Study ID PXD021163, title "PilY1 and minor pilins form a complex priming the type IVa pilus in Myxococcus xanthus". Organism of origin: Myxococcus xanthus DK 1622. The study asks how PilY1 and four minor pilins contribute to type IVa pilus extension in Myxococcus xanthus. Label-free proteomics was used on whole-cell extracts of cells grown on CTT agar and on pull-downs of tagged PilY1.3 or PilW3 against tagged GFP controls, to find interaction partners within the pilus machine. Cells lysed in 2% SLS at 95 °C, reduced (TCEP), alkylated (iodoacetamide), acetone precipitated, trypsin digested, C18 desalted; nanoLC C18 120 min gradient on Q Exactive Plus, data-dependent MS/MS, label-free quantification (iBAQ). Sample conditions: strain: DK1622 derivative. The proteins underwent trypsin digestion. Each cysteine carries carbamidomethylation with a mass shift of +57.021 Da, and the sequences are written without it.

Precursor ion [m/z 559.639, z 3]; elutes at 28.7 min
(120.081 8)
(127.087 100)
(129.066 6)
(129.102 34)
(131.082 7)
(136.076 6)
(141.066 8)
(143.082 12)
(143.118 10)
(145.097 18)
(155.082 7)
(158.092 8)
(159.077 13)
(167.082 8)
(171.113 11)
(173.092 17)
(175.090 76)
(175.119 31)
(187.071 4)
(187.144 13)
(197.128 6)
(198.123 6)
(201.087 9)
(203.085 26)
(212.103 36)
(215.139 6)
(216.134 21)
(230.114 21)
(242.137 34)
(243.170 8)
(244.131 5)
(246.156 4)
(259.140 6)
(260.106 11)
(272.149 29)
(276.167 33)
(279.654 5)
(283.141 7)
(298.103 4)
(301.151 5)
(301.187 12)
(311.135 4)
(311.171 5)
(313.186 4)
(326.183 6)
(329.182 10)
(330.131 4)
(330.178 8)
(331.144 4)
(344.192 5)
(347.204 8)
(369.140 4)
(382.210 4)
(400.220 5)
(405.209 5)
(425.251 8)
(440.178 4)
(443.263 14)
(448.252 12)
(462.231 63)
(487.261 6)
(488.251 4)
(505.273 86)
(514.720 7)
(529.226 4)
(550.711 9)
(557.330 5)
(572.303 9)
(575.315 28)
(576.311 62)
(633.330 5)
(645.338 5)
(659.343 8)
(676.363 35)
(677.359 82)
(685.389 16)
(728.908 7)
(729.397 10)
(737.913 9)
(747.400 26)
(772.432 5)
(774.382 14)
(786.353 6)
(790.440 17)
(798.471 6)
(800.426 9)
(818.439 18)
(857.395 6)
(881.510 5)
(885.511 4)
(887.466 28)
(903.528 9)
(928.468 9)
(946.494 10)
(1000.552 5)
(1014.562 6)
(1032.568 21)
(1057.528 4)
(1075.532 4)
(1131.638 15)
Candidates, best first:
1) AMGASKVELLTAGTTAR, probability 99%
Modified residues: none | Monoisotopic mass: 1675.8927 Da | Matched intensity: 54% | Cleavages seen: 14 of 16 | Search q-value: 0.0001 | Protein: Lipoprotein (MXAN_6720, Q1CXN6) | Position in protein: 75-91 | Protein's organism: Myxococcus xanthus | Stretches of unproven order: A1-M2, S5-K6
What each peak is:
175.119 → y1+
246.156 → y2+
347.204 → y3+
448.252 → y4+
505.273 → y5+
576.311 → y6+
677.359 → y7+
790.440 → y8+
903.528 → y9+
1032.568 → y10+
1131.638 → y11+
737.913 → y15++
203.085 → b2+
260.106 → b3+
331.144 → b4+
645.338 → b7+
774.382 → b8+
887.466 → b9+
1000.552 → b10+
158.092 → y1-NH3+
330.178 → y3-NH3+
487.261 → y5-H2O+
488.251 → y5-NH3+
279.654 → y6-H2O++
659.343 → y7-H2O+
772.432 → y8-H2O+
885.511 → y9-H2O+
443.263 → y9-H2O++
1014.562 → y10-H2O+
728.908 → y15-H2O++
729.397 → y15-NH3++
175.090 → a2+
129.066 → internal GA
131.082 → internal AS-CO
141.066 → internal AS-H2O
145.097 → internal TA-CO
155.082 → internal TA-H2O
159.077 → internal AS
173.092 → internal TA
187.144 → internal LT-CO
197.128 → internal LT-H2O
198.123 → internal SK-H2O
212.103 → internal TAG-H2O
215.139 → internal LT
216.134 → internal SK
230.114 → internal TAG
344.192 → internal GASK